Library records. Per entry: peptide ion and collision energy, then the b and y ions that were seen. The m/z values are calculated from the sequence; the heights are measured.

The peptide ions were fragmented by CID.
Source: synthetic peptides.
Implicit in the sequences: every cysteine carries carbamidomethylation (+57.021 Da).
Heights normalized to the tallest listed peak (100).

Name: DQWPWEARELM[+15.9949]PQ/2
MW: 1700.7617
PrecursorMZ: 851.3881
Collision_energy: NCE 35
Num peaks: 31
244.093 14 b(2)
244.129 14 y(2)
391.165 8 y(3)
395.200 1 y(6)²⁺
430.172 7 b(3)
495.240 1 y(8)²⁺
504.249 1 y(4)
527.225 1 b(4)
535.246 1 b(8)²⁺
588.279 1 y(9)²⁺
633.291 1 y(5)
636.806 9 y(10)²⁺
656.309 1 b(10)²⁺
713.304 1 b(5)
729.827 29 b(11)²⁺
729.845 29 y(11)²⁺
778.354 6 b(12)²⁺
789.392 9 y(6)
793.875 2 y(12)²⁺
842.347 7 b(6)
860.429 8 y(7)
913.384 5 b(7)
989.472 4 y(8)
1069.485 3 b(8)
1175.551 2 y(9)
1198.528 3 b(9)
1272.604 37 y(10)
1311.612 20 b(10)
1458.647 100 b(11)
1458.683 100 y(11)
1555.700 1 b(12)

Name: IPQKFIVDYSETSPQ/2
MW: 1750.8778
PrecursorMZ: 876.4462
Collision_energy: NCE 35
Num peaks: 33
244.129 3 y(2)
331.161 11 y(3)
339.203 1 b(3)
432.209 4 y(4)
467.298 3 b(4)
471.276 1 b(8)²⁺
552.808 1 b(9)²⁺
561.251 3 y(5)
596.324 3 b(10)²⁺
614.366 5 b(5)
648.284 17 y(6)
660.845 1 b(11)²⁺
707.348 1 y(12)²⁺
711.369 1 b(12)²⁺
727.450 31 b(6)
754.885 5 b(13)²⁺
771.378 4 y(13)²⁺
803.412 5 b(14)²⁺
811.347 25 y(7)
819.904 20 y(14)²⁺
826.519 59 b(7)
926.374 18 y(8)
941.545 39 b(8)
1025.442 16 y(9)
1104.609 46 b(9)
1138.526 2 y(10)
1191.641 14 b(10)
1285.595 3 y(11)
1320.683 18 b(11)
1413.690 3 y(12)
1421.731 23 b(12)
1508.763 100 b(13)
1541.748 1 y(13)

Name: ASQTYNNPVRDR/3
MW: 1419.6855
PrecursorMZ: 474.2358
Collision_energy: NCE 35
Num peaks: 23
159.076 7 b(2)
175.119 1 y(1)
273.161 1 y(4)²⁺
287.135 2 b(3)
290.146 1 y(2)
321.688 2 y(5)²⁺
378.709 2 y(6)²⁺
388.183 6 b(4)
435.731 16 y(7)²⁺
517.262 25 y(8)²⁺
545.315 1 y(4)
551.246 2 b(5)
567.786 100 y(9)²⁺
623.794 7 b(11)²⁺
631.815 76 y(10)²⁺
642.368 1 y(5)
665.289 1 b(6)
675.331 9 y(11)²⁺
756.411 1 y(6)
779.332 1 b(7)
870.454 1 y(7)
975.453 1 b(9)
1134.565 1 y(9)

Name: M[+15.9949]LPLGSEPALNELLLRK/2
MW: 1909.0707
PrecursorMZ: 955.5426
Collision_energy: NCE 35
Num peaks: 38
303.214 1 y(2)
358.180 1 b(3)
416.298 2 y(3)
471.264 1 b(4)
528.285 2 b(5)
529.382 2 y(4)
535.340 1 y(9)²⁺
583.866 1 y(10)²⁺
615.317 1 b(6)
642.466 3 y(5)
648.388 1 y(11)²⁺
691.904 1 y(12)²⁺
720.414 5 y(13)²⁺
744.360 5 b(7)
771.509 2 y(6)
776.956 2 y(14)²⁺
825.483 100 y(15)²⁺
841.412 1 b(8)
882.025 2 y(16)²⁺
882.490 3 b(16)²⁺
885.552 5 y(7)
912.450 3 b(9)
998.636 3 y(8)
1025.534 2 b(10)
1069.673 1 y(9)
1139.577 1 b(11)
1166.726 47 y(10)
1268.619 2 b(12)
1295.768 6 y(11)
1381.703 2 b(13)
1382.800 7 y(12)
1439.822 12 y(13)
1494.787 1 b(14)
1552.906 1 y(14)
1607.871 1 b(15)
1649.958 11 y(15)
1763.043 1 y(16)
1763.972 1 b(16)